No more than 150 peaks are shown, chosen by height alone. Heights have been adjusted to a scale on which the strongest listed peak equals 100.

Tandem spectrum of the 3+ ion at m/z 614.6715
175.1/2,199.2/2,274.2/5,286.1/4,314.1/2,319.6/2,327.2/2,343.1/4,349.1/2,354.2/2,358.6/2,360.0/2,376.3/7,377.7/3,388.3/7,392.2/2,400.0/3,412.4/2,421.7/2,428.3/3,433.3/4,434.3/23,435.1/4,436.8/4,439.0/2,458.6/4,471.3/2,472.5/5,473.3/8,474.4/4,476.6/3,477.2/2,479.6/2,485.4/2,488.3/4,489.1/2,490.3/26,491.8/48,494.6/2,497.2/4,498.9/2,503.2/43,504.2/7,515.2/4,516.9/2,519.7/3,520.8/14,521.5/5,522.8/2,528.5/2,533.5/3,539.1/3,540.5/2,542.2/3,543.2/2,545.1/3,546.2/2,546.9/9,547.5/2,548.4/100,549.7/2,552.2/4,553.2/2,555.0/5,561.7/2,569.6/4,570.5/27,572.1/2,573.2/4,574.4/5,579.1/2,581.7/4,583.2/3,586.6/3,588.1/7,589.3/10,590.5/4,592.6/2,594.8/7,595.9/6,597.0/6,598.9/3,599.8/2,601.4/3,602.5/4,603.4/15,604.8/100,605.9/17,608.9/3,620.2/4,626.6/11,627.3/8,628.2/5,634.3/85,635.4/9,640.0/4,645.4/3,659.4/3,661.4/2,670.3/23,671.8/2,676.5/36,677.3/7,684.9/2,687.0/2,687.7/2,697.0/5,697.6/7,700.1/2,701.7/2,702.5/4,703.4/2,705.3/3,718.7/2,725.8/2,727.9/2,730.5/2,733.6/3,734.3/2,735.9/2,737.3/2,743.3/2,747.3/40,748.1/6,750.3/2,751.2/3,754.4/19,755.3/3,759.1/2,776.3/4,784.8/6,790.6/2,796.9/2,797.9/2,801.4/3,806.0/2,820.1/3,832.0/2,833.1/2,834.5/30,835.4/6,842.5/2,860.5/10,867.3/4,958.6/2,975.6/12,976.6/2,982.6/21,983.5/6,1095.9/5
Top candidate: (+229.16)-IPDAAGLDLLMDNVR
Estimated probability: 99%
PTMs: a TMT 6/10/11-plex tag on the N-terminus
Calculated monoisotopic mass: 1840.9920 Da
Explained intensity: 54%
Backbone bonds with an ion: 10 of 14
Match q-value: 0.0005
Species: Paratrimastix pyriformis
Measured neutral mass: 1840.993 Da
Termini: one end was not made by the enzyme
Stretches of unproven order: I1-A4, A5-G6
Matched peaks: 175.1: y1, 274.2: y2, 388.3: y3, 434.3: b7^2+, 491.8: b8^2+, 503.2: y4, 504.2: y4 isotope, 548.4: b9^2+, 604.8: b10^2+, 626.6: b4, 634.3: y5, 635.4: y5 isotope, 670.3: b11^2+, 747.3: y6, 748.1: y6 isotope, 754.4: b6, 755.3: b6 isotope, 834.5: b14^2+, 860.5: y7, 975.6: y8, 976.6: y8 isotope, 982.6: b8, 983.5: b8 isotope

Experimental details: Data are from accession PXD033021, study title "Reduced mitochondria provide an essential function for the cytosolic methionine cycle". The specimen is from Paratrimastix pyriformis. Recorded for this sample: material: cells; tmt channels: differential centrifugation subcellular fractions (LOPIT). Protease: trypsin. Acquired on Orbitrap Fusion with CID. Fragment tolerance: 0.5 m/z.